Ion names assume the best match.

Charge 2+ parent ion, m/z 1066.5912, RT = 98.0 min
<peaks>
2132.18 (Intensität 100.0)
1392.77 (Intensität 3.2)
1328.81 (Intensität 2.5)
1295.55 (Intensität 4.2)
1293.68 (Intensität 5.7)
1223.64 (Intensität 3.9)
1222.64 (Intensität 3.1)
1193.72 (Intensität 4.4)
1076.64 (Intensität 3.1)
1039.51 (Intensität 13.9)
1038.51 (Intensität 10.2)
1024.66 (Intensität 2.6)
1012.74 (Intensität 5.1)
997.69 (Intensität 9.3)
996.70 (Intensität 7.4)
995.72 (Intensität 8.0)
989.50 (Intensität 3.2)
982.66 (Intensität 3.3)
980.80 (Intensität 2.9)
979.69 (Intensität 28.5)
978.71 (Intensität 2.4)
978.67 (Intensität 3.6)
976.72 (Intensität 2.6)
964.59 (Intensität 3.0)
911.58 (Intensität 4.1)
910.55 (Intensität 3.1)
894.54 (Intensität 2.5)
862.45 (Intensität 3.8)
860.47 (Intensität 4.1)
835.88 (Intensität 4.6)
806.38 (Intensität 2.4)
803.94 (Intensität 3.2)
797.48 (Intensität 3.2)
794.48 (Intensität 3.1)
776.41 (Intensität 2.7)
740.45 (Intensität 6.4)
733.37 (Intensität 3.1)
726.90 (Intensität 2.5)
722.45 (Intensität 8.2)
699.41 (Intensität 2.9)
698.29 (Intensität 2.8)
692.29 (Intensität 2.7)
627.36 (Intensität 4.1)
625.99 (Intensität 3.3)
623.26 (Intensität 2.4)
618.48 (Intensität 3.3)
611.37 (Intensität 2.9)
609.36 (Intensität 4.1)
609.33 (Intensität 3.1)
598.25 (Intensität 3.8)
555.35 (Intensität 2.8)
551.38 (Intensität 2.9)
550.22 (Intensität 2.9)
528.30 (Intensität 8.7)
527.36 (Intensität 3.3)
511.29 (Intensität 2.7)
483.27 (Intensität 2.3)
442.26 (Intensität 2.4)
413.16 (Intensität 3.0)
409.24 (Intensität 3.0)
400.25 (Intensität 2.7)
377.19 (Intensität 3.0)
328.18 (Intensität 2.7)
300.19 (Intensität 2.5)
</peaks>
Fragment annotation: y(7) (733.37), y(10) +PHA (1038.51), y(12) +LA (1222.64), y(13) +A (1293.68), y(14) +V (1392.77), y(17)^2 +DLV (860.47), b(3) +LSV (300.19), b(5) +LD (528.30), b(7) +LV (740.45), b(9) +VA (910.55), b(13) (1328.81), y(4)-18 (400.25), b(7)-18 (722.45), precursor (2132.18), y(12) iso1 (1223.64)
Match: LSVLDLVVALAPHADEAAISK (confidence 90%)
Mods: none; Chemical formula: C96H162N24O30; Precursor error: -9.9 ppm; Share of listed intensity explained: 45%; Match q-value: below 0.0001; Precursor neutral mass: 2131.168 Da; Order taken from the database: L1-V3, L6-V7, L10-A11, P12-H13, D15-K21

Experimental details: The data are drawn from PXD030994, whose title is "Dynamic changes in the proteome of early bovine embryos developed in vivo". The biological material was derived from Bos taurus. Conditions of this sample: strain: Holstein (donor dams); material: pooled embryos; setting: developed in vivo; time: blastocyst. Proteolysis: trypsin. Instrument: timsTOF Pro.